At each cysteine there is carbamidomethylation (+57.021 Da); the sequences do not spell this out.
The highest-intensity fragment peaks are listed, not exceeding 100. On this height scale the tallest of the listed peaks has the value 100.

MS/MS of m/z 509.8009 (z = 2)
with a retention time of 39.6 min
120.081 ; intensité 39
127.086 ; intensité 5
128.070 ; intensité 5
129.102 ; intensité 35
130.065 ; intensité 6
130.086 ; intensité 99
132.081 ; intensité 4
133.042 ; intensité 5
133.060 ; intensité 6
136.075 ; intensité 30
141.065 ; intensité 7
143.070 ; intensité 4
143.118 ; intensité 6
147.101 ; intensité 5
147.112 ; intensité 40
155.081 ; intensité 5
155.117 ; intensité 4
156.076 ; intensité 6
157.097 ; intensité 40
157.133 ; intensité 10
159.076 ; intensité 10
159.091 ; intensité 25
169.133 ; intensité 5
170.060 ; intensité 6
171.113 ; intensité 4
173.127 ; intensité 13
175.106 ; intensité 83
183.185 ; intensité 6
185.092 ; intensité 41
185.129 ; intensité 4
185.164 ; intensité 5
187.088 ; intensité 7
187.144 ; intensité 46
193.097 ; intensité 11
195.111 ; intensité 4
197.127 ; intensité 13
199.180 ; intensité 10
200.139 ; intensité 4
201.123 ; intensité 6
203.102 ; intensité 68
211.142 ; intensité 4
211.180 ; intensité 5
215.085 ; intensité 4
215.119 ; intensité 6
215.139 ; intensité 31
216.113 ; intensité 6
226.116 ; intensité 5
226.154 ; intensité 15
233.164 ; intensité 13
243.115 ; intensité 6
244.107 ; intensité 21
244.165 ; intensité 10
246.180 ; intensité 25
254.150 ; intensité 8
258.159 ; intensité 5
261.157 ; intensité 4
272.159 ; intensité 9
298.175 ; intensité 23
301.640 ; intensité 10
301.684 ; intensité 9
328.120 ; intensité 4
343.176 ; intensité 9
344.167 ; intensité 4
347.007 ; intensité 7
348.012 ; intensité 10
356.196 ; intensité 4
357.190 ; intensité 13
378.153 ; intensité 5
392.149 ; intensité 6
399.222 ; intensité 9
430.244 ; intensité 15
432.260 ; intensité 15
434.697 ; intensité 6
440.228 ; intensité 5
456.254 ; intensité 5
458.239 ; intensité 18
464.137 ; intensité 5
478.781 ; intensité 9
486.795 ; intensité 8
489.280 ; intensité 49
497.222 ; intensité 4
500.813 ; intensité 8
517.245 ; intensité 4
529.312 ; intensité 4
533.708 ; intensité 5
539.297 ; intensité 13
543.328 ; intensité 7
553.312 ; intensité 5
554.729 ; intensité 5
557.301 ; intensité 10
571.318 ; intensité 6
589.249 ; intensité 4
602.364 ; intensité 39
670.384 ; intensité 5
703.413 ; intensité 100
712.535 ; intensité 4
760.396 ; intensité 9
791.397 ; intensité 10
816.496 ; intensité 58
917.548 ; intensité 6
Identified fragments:
y1-18 129.102
y1-17 130.086
IG-28 internal 143.118
y1 147.112
W immonium 159.091
IG internal 171.113
a2 175.106
b2-18 185.092
TI-28 internal 187.144
TI-18 internal 197.127
b2 203.102
TI internal 215.139
GW-28 internal 216.113
GW internal 244.107
y2 246.180
TIG-18 internal 254.150
TIG internal 272.159
b3-18 298.175
y5^2 301.684
GWV internal 343.176
IGW internal 357.190
b4-18 399.222
y3 432.260
TIGW internal 458.239
y4 489.280
y5 602.364
y6 703.413
y7 816.496
y8 917.548
Call: TTITIGWVK
ID confidence: 99%
Mods: none | Elemental formula: C48H79N11O13 | Explained intensity: 62% | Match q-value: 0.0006 | Protein: Titin (Ttn, A2ASS6) | Residues: 27887-27895 | Protein's organism: Mus musculus | Measured neutral mass: 1017.587 Da | Residues the ladder does not order: none

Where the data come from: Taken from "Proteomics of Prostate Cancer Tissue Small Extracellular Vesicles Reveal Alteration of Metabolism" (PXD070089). Taxon: Mus musculus. The digestion used trypsin. Spectra were acquired by HCD fragmentation; the instrument was Q Exactive HF.